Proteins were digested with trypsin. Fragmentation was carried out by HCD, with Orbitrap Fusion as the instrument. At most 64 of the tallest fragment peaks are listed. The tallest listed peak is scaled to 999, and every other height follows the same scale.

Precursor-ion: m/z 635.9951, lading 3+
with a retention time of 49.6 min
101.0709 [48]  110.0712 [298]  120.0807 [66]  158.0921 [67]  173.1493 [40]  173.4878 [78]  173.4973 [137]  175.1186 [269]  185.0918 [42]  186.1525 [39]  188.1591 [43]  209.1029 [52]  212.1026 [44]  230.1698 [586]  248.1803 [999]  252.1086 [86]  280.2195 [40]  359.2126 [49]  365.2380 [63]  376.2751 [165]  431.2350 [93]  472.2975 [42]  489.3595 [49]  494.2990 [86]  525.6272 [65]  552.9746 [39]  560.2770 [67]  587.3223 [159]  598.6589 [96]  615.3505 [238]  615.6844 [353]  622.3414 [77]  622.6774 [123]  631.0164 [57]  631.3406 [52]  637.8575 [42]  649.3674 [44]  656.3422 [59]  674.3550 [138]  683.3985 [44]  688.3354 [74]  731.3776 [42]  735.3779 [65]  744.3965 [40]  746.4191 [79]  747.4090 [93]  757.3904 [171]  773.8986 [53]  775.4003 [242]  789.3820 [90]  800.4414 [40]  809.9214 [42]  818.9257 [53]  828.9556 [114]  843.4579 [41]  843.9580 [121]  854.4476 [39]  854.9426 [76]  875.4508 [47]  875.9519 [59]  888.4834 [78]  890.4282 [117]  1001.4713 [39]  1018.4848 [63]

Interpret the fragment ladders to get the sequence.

Precursor neutral mass is 1904.963 Da (m/z 635.9951, charge state 3+).

y series from the C-terminal end, starting value H2O + H+ (19.018):
y1 175.1186: +156.1008 = R
y(n) 431.2350: +256.1164 = maybe Q + Q
y(n) 560.2770: +129.0420 = E
y(n) 688.3354: +128.0584 = Q
y(n) 789.3820: +101.0466 = T
y(n) 890.4282: +101.0462 = T
y(n) 1018.4848: +128.0566 = Q
From the last y ion up to MH+: 887.49 = an unread stretch

b-ion series, N-terminus onward, starting at 1.007 (a proton):
b1 359.2126: +358.2053 = E with the terminal +229.16
b2 472.2975: +113.0849 = L/I
b3 587.3223: +115.0248 = D
b4 674.3550: +87.0327 = S
b5 775.4003: +101.0453 = T
b6 888.4834: +113.0831 = L/I

What the steps support is [TMT6plex]-ELDSTLQTTQE[256.1164]R; they leave the rest open. Each L may be isoleucine.

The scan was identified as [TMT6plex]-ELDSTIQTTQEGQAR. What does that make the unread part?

GQA accounts for the 256.1164 gap (calc. 256.117).
Its calculated mass is 1904.964 Da, and the precursor gives 1904.963.

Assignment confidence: 99%
Assigned peaks:
175.1186  y1
431.2350  y4
560.2770  y5
688.3354  y6
789.3820  y7
890.4282  y8
1018.4848  y9
359.2126  b1
472.2975  b2
587.3223  b3
674.3550  b4
775.4003  b5
888.4834  b6
158.0921  y1-NH3
1001.4713  y9-NH3
656.3422  b4-H2O
757.3904  b5-H2O
747.4090  a5
101.0709  imm Q
230.1698  whole tag